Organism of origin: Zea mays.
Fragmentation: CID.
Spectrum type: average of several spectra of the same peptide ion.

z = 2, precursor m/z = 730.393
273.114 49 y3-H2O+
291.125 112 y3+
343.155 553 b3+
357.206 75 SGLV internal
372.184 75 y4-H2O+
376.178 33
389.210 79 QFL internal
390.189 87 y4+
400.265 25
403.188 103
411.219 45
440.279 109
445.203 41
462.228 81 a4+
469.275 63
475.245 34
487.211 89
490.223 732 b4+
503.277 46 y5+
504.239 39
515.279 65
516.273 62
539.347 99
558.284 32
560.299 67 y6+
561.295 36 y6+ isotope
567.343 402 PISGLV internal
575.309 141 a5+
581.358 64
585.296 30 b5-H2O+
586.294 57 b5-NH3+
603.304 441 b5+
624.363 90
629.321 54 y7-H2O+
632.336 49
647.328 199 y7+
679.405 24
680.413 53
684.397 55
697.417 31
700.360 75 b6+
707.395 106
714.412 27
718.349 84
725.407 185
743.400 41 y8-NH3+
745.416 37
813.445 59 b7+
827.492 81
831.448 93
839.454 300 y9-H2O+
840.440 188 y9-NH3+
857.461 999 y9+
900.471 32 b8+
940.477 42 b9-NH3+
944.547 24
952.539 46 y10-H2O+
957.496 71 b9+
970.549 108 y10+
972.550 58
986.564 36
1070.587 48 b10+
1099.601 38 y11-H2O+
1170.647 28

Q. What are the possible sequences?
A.
1) DVQFLPISGLVGTN	almost certain

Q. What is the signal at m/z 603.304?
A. The identity of the m/z 603.304 peak is b5+: the first 5 residues (DVQFL), charge 1+.

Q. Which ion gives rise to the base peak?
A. m/z 857.461 is due to y9+, that is, the last 9 residues (PISGLVGTN), charge 1+.

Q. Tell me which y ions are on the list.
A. y3, y4, y5, y6, y7, y9 and y10.

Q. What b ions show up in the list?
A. b3, b4, b5, b6, b7, b8, b9 and b10.